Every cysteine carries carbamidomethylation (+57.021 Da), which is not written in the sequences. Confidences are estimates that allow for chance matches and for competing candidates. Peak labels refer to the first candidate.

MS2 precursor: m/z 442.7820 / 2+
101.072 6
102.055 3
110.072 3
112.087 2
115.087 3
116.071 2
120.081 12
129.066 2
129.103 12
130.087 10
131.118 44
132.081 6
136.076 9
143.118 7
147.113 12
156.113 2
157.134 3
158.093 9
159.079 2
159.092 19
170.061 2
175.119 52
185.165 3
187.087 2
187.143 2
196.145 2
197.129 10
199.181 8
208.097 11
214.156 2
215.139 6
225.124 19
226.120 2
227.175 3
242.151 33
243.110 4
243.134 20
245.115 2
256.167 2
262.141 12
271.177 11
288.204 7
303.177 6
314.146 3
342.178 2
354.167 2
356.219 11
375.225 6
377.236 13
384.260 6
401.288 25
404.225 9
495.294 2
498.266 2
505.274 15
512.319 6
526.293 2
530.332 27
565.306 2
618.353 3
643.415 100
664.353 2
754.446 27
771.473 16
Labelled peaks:
175.12: y1
288.20: y2
401.29: y3
530.33: y4
643.42: y5
771.47: y6
242.15: b2
158.09: y1-NH3
271.18: y2-NH3
384.26: y3-NH3
512.32: y4-H2O
754.45: y6-NH3
377.24: y6-H2O++
225.12: b2-NH3
214.16: a2
199.18: int(LI-CO)
215.14: int(LE-CO)
227.18: int(LI)
243.13: int(LE)
356.22: int(LEL)
101.07: imm Q
102.06: imm E
112.09: imm R-NH3
Candidates:
- LQLELIR	0.99
Bond coverage: 6 of 6 | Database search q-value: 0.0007 | Protein: Uncharacterized protein (NCU02972, Q1K949) | Precursor neutral mass: 883.549 Da | Order not fixed by the main ion series: none

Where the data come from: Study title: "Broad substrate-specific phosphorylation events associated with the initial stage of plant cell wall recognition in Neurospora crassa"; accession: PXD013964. Taxonomy: Neurospora crassa. The sample: strain: FGSC 2489; genotype: wild type; medium: Vogel's salts, pre-grown on 2% sucrose; treatment: cellobiose; dose: 0.5%; time: 2 minute. Digestion enzyme: trypsin. The mass spectrometer used for acquisition was Q Exactive.